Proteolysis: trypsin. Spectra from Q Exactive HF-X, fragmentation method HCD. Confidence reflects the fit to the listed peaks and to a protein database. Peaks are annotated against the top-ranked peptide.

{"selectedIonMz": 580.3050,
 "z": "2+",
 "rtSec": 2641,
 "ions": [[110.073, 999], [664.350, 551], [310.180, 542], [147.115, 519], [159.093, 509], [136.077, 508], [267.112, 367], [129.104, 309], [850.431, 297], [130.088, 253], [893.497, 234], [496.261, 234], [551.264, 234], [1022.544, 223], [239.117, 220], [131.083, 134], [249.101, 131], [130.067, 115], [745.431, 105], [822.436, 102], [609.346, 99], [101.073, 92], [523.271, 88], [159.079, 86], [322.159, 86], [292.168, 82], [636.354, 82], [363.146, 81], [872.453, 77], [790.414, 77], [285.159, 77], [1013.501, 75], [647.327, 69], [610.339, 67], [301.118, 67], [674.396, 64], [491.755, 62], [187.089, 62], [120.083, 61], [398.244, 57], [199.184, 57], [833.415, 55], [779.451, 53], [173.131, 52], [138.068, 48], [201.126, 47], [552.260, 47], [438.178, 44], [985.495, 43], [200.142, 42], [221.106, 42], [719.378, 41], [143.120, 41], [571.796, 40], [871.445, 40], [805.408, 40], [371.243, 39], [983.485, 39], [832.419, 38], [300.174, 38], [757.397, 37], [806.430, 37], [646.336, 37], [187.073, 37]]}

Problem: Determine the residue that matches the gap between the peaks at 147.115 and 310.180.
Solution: Taking the difference yields 163.065, in agreement with tyrosine (Y), residue mass 163.063.

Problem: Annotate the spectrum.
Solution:
ion	m/z
y1 +K	147.115
y2 +Y	310.180
y3 +W	496.261
y4 +L	609.346
y6 +GL	779.451
y7 +N	893.497
y8 +E	1022.544
b2 +HE	267.112
b4 +NG	438.178
b5 +L	551.264
b6 +L	664.350
b7 +W	850.431
b8 +Y	1013.501
y1-H2O	129.104
y1-NH3	130.088
y2-H2O	292.168
b2-H2O	249.101
b3-H2O	363.146
b6-H2O	646.336
b6-NH3	647.327
b7-H2O	832.419
a2	239.117
a5	523.271
a6	636.354
a7	822.436
a8	985.495
precursor-NH3++	571.796
int(NGL)	285.159
int(LW)	300.174
int(ENG)	301.118
int(NGLL)	398.244
imm. H	110.073
imm. Y	136.077
imm. W	159.093

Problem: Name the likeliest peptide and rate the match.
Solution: HENGLLWYK, 0.99

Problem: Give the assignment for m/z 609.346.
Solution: It is y4 at m/z 609.346: the last 4 residues (LWYK), charge 1+.

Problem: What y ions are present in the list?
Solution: y1, y2, y3, y4, y6, y7 and y8.

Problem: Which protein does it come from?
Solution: MucBP domain-containing protein (KII88_06875, A0AB35G0F6, Leuconostoc gelidum), residues 206 to 214 (not unique: other genes encoding it, 1).

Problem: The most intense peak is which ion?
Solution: It is imm. H at m/z 110.073: the immonium ion of histidine.